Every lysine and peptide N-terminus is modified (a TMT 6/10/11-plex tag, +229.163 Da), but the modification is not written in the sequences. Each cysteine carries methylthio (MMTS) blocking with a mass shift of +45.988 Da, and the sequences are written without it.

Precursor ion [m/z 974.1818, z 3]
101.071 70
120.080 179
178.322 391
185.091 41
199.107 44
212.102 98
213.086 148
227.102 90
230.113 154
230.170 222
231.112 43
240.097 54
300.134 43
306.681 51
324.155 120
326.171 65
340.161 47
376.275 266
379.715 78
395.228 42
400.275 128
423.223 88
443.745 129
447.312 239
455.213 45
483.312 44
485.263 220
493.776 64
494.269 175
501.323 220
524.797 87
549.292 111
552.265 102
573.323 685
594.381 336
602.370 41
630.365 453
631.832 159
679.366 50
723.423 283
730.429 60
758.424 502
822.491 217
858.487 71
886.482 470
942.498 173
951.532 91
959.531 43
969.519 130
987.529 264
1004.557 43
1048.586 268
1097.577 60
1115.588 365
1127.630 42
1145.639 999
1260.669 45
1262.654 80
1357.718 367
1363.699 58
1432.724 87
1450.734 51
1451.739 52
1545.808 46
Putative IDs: {"GLTEQQTQFTSLPDPPEVEFAK": "secure"}
Elemental formula: C126[13C]8H208N28[15N]2O42
Cleavages seen: 20 of 21
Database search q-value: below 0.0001
Precursor neutral mass: 2919.524 Da
Order not shown by the fragments: G1-L2
Fragment matches: {"376.28": "y1", "447.31": "y2", "594.38": "y3", "723.42": "y4", "822.49": "y5", "951.53": "y6", "1048.59": "y7", "524.80": "y7²⁺", "1145.64": "y8", "573.32": "y8²⁺", "1260.67": "y9", "1357.72": "y10", "679.37": "y10²⁺", "400.28": "b2", "501.32": "b3", "630.37": "b4", "758.42": "b5", "886.48": "b6", "987.53": "b7", "1115.59": "b8", "1262.65": "b9", "1363.70": "b10", "1450.73": "b11", "1127.63": "y8-H2O", "483.31": "b3-H2O", "969.52": "b7-H2O", "1097.58": "b8-H2O", "1432.72": "b11-H2O", "1545.81": "b12-H2O", "602.37": "a4", "730.43": "a5", "858.49": "a6", "959.53": "a7", "185.09": "int PD-CO", "199.11": "int PE-CO", "212.10": "int QT-H2O", "213.09": "int PD", "227.10": "int PE", "230.11": "int QT", "324.16": "int PPE", "326.17": "int LPD", "423.22": "int LPDP", "455.21": "int PEVE", "552.27": "int PPEVE", "101.07": "immonium Q", "120.08": "immonium F", "230.17": "intact tag", "1451.74": "b11 13C"}

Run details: This one is from Mus musculus. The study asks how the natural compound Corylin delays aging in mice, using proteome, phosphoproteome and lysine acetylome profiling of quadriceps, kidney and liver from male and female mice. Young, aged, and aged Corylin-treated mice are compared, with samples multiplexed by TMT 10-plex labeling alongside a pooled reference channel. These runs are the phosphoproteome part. The protein sample was treated with trypsin for digestion. Acquired on Orbitrap Fusion Lumos.